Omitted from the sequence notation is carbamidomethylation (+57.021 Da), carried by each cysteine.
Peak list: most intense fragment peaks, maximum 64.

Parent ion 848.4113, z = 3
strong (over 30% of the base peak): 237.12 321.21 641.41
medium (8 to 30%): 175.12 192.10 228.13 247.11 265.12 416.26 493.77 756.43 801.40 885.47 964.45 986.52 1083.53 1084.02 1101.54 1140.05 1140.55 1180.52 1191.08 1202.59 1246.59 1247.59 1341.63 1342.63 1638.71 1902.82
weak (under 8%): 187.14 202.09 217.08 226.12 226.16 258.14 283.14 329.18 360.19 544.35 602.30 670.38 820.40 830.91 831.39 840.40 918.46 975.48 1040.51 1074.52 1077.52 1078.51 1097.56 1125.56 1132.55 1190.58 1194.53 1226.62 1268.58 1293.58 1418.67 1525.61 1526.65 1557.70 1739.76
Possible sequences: {"YTLSEDRLFTDTDTEDPKQLR": "almost certain, 99%"}
Formula: C109H171N29O41
Monoisotopic mass: 2542.2187 Da
Precursor mass error: -2.6 ppm
Bonds covered: 15 of 20
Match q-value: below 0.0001
Observed mass: 2542.212 Da
Stretches of unproven order: S4-E5, D6-F9, Q19-L20
Peak labels:
mz,ion
175.12,y1 +R
416.26,y3 +QL
544.35,y4 +K
641.41,y5 +P
321.21,y5^2
756.43,y6 +D
885.47,y7 +E
986.52,y8 +T
493.77,y8^2
1101.54,y9 +D
1202.59,y10 +T
1418.67,y12 +TD
975.48,y16^2
1083.53,y18^2 +SE
1140.05,y19^2 +L
1190.58,y20^2 +T
265.12,b2 +YT
1125.56,b9
1226.62,b10 +T
1341.63,b11 +D
1557.70,b13 +TD
1902.82,b16 +TED
830.91,y14-H2O^2
831.39,y14-NH3^2
1074.52,y18-H2O^2
247.11,b2-H2O
360.19,b3-H2O
237.12,a2
1097.56,a9
217.08,internal-SE
226.16,internal-PK
1140.55,y19^2 isotope
1191.08,y20^2 isotope
1342.63,b11 isotope

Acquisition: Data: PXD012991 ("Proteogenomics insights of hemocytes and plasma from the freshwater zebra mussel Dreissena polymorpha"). Biological source: Dreissena polymorpha. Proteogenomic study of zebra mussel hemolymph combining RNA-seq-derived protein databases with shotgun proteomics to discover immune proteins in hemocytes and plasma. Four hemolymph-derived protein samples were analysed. Proteolysis was carried out with trypsin. The instrument in this experiment was Q Exactive.